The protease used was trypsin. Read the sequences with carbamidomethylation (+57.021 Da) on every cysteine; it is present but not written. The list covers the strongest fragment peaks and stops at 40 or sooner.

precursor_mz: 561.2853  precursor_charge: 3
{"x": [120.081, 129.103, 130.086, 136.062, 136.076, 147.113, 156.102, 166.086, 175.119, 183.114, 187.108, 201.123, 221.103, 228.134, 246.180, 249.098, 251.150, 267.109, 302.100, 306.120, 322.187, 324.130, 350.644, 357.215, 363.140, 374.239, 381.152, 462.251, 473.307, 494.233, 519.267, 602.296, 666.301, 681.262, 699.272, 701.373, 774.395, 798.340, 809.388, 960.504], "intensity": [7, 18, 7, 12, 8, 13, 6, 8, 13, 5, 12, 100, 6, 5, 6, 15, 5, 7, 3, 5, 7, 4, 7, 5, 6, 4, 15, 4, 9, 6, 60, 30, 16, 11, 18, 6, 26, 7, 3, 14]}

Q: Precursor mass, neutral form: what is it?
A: 1680.834 Da, calculated as (m/z − 1.00728) × 3.

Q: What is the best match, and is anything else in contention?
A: DINEHLSVGDEVQVK - 99%

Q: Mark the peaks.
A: 129.103: y1-H2O | 130.086: y1-NH3 | 147.113: y1 | 201.123: a2 | 246.180: y2 | 302.100: GDE internal | 357.215: y3-NH3 | 363.140: NEH-H2O internal | 374.239: y3 | 381.152: NEH internal | 473.307: y4 | 494.233: INEH internal | 774.395: y7 | 809.388: b7 | 960.504: y9

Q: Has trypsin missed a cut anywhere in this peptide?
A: None.